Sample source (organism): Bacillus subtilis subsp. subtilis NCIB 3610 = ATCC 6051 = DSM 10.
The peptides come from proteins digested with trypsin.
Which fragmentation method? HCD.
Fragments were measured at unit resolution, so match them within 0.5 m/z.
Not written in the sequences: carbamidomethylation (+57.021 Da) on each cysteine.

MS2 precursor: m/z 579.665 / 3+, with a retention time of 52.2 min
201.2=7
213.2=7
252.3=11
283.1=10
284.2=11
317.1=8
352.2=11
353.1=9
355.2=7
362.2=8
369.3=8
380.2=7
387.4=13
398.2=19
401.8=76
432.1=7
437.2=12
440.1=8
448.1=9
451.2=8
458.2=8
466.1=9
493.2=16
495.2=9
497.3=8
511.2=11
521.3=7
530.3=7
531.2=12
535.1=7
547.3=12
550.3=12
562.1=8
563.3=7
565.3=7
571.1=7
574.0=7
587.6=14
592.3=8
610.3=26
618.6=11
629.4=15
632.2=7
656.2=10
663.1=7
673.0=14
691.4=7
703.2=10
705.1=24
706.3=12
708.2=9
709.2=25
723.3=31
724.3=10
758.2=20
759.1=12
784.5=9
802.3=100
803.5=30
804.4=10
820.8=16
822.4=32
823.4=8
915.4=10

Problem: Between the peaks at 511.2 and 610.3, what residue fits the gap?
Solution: Observed difference: 99.1. Matching residue: valine (V). Residue mass: 99.1.

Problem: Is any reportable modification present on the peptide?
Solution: No modifications to list.

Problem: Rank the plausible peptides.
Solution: IGGPADVLVIPSSVDAVK, 0.99

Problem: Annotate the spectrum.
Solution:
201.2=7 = none
213.2=7 = none
252.3=11 = none
283.1=10 = none
284.2=11 = none
317.1=8 = y3
352.2=11 = none
353.1=9 = none
355.2=7 = none
362.2=8 = none
369.3=8 = none
380.2=7 = none
387.4=13 = none
398.2=19 = none
401.8=76 = y8++
432.1=7 = y4
437.2=12 = none
440.1=8 = none
448.1=9 = none
451.2=8 = none
458.2=8 = y9++
466.1=9 = none
493.2=16 = b6-H2O
495.2=9 = none
497.3=8 = none
511.2=11 = b6
521.3=7 = none
530.3=7 = none
531.2=12 = y5
535.1=7 = none
547.3=12 = none
550.3=12 = none
562.1=8 = none
563.3=7 = none
565.3=7 = none
571.1=7 = none
574.0=7 = none
587.6=14 = none
592.3=8 = b7-H2O
610.3=26 = b7
618.6=11 = none
629.4=15 = none
632.2=7 = none
656.2=10 = none
663.1=7 = none
673.0=14 = none
691.4=7 = none
703.2=10 = none
705.1=24 = none
706.3=12 = none
708.2=9 = none
709.2=25 = none
723.3=31 = b8
724.3=10 = b8 isotope
758.2=20 = none
759.1=12 = none
784.5=9 = none
802.3=100 = y8
803.5=30 = y8 isotope
804.4=10 = none
820.8=16 = none
822.4=32 = b9
823.4=8 = b9 isotope
915.4=10 = y9

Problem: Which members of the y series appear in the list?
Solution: y3, y4, y5, y8 and y9.

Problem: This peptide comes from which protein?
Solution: UDP-N-acetylenolpyruvoylglucosamine reductase (murB, P18579), residues 30 to 47.